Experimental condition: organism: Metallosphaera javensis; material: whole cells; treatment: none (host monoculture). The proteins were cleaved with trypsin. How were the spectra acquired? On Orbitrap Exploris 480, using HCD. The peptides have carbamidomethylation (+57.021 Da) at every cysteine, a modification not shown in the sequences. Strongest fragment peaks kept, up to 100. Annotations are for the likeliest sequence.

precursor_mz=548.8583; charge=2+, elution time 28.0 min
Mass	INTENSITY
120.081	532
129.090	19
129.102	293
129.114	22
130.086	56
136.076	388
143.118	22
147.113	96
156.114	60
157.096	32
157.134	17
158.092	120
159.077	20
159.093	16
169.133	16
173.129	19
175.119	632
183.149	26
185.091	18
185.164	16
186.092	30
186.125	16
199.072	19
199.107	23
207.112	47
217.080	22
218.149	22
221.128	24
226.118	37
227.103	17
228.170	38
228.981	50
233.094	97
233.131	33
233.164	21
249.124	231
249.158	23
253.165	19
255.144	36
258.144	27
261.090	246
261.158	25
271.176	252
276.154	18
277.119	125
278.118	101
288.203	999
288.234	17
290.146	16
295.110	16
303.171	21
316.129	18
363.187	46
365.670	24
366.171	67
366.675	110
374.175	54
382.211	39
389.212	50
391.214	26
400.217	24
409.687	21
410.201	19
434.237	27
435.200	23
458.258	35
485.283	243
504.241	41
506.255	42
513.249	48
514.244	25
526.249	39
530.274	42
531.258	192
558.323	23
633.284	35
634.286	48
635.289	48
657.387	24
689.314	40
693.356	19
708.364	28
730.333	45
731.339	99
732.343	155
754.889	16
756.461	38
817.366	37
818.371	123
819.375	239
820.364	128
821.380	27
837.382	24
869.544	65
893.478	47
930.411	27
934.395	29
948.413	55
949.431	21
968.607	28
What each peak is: 147.113 y1 +K | 558.323 y6 | 657.387 y7 +V | 756.461 y8 +V | 869.544 y9 +L | 968.607 y10 +V | 228.170 b2 +KV | 129.102 y1-H2O | 130.086 y1-NH3
Rank 1: KVLVVGSGPIK [strong]
Modifications: none
Elemental formula: C51H93N13O13
Calculated mass: 1095.7016 Da
Precursor error: +0.4 ppm
Bonds covered: 6 of 10